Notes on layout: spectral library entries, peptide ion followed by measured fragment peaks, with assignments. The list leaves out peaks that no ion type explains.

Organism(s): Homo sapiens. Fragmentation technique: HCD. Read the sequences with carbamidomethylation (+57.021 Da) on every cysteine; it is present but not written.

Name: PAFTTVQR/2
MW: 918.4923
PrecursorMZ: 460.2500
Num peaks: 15
120.0816 513 immonium F
141.1029 585 a2
158.0936 69 y1-NH3
169.0981 550 b2
175.1201 370 y1
228.1359 33 internal VQ
249.1243 37 internal FT
286.1515 74 y2-NH3
303.1768 42 y2
316.1671 143 b3
503.2973 239 y4
604.3445 480 y5
751.4133 999 y6
804.4393 54 y7-H2O
822.4523 435 y7
Estimated confidence: 90%

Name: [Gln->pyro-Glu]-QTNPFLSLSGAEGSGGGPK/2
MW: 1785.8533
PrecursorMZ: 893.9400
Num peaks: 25
169.0614 23 internal EG-H2O
187.0734 30 internal EG
217.1354 246 internal PF-CO
226.1551 34 y2-H2O
245.1298 61 internal PF
301.1892 30 y3
309.1206 27 b3-H2O
327.1323 187 b3
358.2114 52 y4
396.1896 144 a4
415.2321 127 y5
424.1855 528 b4
543.2605 603 y13-H2O++
559.2864 262 y7
571.2545 650 b5
684.3384 121 b6
688.3290 169 y8
753.3541 46 b7-H2O
771.3814 34 b7
816.3965 437 y10
903.4236 668 y11
1016.5117 373 y12
1085.5370 46 y13-H2O
1103.5422 999 y13
1216.6228 229 y14
Estimated confidence: 99%

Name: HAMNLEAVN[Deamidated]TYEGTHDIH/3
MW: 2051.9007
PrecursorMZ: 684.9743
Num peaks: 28
102.0552 375 immonium E
110.0716 701 immonium H
136.0757 889 immonium Y
143.1179 89 internal AV-CO
156.0767 461 y1
171.1124 91 internal AV
181.1080 112 a2
201.1233 245 internal DI-CO
209.1036 439 b2
229.1178 92 internal DI
253.0923 102 internal HD
269.1602 139 y2
340.1495 109 b3
348.6585 274 b6++
384.1821 270 y3
454.1847 236 b4
536.7371 75 y9++
567.2692 259 b5
594.2503 254 y10++
679.3122 346 y6
696.3161 491 b6
767.3544 999 b7
808.3542 270 y7
866.4227 211 b8
971.4152 315 y8
1170.4764 119 y10-NH3
1187.4960 453 y10
1286.5559 103 y11
Estimated confidence: 99%

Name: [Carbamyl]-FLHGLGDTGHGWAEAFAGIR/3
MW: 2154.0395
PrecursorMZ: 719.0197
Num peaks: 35
110.0714 999 immonium H
120.0808 147 immonium F
159.0916 52 immonium W
163.0865 171 a1
167.0928 23 internal HG-CO
175.1188 104 y1
191.0814 186 b1
195.0875 97 internal HG
223.1554 28 internal LH-CO
228.1340 26 internal GLG
244.1081 22 internal GW
251.1501 62 internal LH
271.1758 15 y2-NH3
296.1357 21 internal TGH
304.1651 17 b2
308.1718 41 internal LHG
328.1974 21 y3-NH3
345.2247 40 y3
353.1557 19 internal TGHG
413.2292 44 a3
416.2606 50 y4
441.2242 145 b3
498.2465 79 b4
563.3293 89 y5
611.3304 54 b5
634.3674 154 y6
763.4106 198 y7
783.3778 73 b7
834.4476 395 y8
857.9208 21 y17++
923.4349 44 b9-H2O
926.4476 26 y18++
941.4477 83 b9
1020.5265 199 y9
1077.5475 387 y10
Estimated confidence: 99%

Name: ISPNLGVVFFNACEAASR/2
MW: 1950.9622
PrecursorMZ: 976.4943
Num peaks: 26
175.1192 121 y1
200.1404 36 internal NL-CO
201.1236 56 b2
212.1028 439 internal PN
228.1347 64 internal NL
299.1346 41 internal SPN
325.1875 264 internal PNL
382.2085 184 internal PNLG
384.2247 74 a4
404.2289 36 y4
412.2195 146 b4
481.2774 146 internal PNLGV
525.3026 40 b5
533.2698 54 y5
580.3466 181 internal PNLGVV
764.3387 61 y7
876.4303 252 y16++
878.3742 266 y8
967.9709 163 precursor-NH3++
1025.4462 395 y9
1172.5178 941 y10
1271.5818 999 y11
1370.6593 236 y12
1427.6757 719 y13
1540.7408 50 y14
1654.8057 63 y15
Estimated confidence: 90%